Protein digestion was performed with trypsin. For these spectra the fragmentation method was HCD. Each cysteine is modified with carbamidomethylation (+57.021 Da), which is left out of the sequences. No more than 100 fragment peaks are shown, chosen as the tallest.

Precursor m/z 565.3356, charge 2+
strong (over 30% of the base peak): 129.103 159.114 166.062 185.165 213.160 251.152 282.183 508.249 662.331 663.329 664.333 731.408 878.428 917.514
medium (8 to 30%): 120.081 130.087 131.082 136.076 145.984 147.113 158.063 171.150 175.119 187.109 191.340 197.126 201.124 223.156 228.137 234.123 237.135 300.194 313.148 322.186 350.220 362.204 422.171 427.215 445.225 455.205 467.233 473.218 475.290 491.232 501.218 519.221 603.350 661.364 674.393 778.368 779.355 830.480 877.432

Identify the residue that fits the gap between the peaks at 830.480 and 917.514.
With a residue mass of 87.032, serine (S) matches the gap of 87.034.

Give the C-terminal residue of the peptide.
K (lysine).

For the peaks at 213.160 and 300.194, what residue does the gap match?
gap=87.034; residue=serine (S); residue mass=87.032

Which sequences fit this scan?
VLSVGAGAINTK
Confidence: confident

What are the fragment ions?
* 129.103 = y1-H2O
* 130.087 = y1-NH3
* 147.113 = y1
* 185.165 = a2
* 213.160 = b2
* 228.137 = VGA internal
* 282.183 = b3-H2O
* 300.194 = b3
* 362.204 = y3
* 475.290 = y4
* 603.350 = y6
* 674.393 = y7
* 731.408 = y8
* 830.480 = y9
* 917.514 = y10

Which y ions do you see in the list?
y1, y3, y4, y6, y7, y8, y9 and y10.

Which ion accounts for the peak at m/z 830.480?
That peak, m/z 830.480, is y9: the last 9 residues (VGAGAINTK), charge 1+.

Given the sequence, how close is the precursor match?
Theoretical m/z = 565.3324, thus error = +5.6 ppm.